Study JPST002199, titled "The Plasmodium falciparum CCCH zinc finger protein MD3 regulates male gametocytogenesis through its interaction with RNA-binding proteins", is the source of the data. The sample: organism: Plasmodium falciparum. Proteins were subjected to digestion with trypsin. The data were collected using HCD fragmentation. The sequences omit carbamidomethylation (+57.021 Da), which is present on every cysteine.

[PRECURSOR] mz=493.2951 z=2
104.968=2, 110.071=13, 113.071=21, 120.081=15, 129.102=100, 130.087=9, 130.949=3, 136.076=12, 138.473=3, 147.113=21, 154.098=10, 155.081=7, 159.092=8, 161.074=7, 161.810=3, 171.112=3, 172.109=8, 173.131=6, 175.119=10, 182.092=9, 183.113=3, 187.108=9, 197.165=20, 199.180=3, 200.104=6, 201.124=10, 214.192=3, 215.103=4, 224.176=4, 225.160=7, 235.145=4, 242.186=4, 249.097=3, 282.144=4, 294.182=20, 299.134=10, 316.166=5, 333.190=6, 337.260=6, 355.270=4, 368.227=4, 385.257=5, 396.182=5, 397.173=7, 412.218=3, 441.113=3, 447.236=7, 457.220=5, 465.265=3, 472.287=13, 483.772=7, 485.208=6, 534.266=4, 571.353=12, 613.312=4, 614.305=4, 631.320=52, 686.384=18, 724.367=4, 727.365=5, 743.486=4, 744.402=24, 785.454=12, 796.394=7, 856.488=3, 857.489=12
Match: KLLPSNWK
Estimated confidence: confident
Modifications: none | Elemental formula: C47H76N12O11 | Calculated monoisotopic mass: 984.5757 Da | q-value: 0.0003 | Observed mass: 984.576 Da
Annotation:
ion	m/z
y1-H2O+	129.10
y1-NH3+	130.09
y1+	147.11
Imm-W	159.09
a2+	214.19
b2-H2O+	224.18
b2-NH3+	225.16
b2+	242.19
int PSN	299.13
y5++	316.17
y2+	333.19
b3-H2O+	337.26
b3+	355.27
int LPSN	412.22
y3+	447.24
y4+	534.27
y5-H2O+	613.31
y5+	631.32
y6+	744.40
y7+	857.49